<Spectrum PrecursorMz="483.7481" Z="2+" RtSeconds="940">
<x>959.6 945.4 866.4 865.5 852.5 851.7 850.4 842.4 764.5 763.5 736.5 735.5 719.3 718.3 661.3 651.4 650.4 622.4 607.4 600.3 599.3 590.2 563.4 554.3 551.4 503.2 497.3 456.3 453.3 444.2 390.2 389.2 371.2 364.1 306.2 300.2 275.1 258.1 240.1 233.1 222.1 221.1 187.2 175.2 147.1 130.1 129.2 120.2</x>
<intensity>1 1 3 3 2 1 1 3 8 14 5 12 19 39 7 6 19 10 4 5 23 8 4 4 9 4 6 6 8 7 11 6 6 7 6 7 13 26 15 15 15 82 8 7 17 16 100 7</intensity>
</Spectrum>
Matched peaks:
y1-H2O or y2-H2O^2+	129.2
y1	147.1
a2	221.1
y2-NH3	258.1
y2	275.1
b3	306.2
y3	390.2
y4	503.2
y5	590.2
y6	661.3
y7	718.3
y7 M+1	719.3
y8	865.5
ID: TFGASLDQK
Confidence: almost certain, 99%
PTMs: none; Formula: C42H67N11O15; Bond coverage: 8 of 8; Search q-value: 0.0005

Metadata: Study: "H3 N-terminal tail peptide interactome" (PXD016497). The sample is from Xenopus laevis. Sample details: material: egg extract; extract: biotinylated H3.3 N-terminal tail peptide pull-down, streptavidin beads. Peptides were produced with trypsin as the protease. Which instrument and fragmentation? Orbitrap Fusion and HCD. Fragment m/z values are accurate only to about 0.5.